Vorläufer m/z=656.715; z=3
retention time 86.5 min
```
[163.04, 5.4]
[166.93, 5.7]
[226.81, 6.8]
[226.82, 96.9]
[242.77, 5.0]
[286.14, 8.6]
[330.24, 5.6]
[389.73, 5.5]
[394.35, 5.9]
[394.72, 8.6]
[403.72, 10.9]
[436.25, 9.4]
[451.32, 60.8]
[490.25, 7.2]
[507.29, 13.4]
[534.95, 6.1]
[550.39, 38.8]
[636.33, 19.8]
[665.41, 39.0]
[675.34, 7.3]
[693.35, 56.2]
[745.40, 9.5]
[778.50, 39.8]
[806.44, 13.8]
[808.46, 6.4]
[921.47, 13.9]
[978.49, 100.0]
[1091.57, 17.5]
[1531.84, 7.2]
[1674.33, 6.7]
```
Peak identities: 451.32 [y(1) +K[TMTpro]] | 550.39 [y(2) +V] | 665.41 [y(3) +D] | 778.50 [y(4) +L] | 436.25 [b(1) +[TMTpro]-M] | 507.29 [b(2) +A] | 636.33 [b(3) +E] | 693.35 [b(4) +G] | 806.44 [b(5) +I] | 921.47 [b(6) +D] | 978.49 [b(7) +G] | 1091.57 [b(8) +L] | 675.34 [b(4)-H2O] | 286.14 [internal GID]
Candidate: [TMTpro]-MAEGIDGLVLDVK[TMTpro] [high]
Mods: a TMTpro tag on the N-terminus and a TMTpro tag on K13 | Molecular formula: C75[13C]14H152N16[15N]4O26S | Matched intensity: 69% | Source protein: thymidine phosphorylase (pdp, Q6MGR7) | Location: 191-203 | Taxon: Bdellovibrio bacteriovorus

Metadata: Sample organism: Bdellovibrio bacteriovorus HD100. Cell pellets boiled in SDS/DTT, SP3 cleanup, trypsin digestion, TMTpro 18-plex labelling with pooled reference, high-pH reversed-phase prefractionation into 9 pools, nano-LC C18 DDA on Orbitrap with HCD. Recorded for this sample: strain: HD100 and K-12 MG1655; material: cell pellet; genotype: wild type; medium: Ca/HEPES buffer. The digesting enzyme was trypsin. The measurements were made on Orbitrap Fusion Lumos.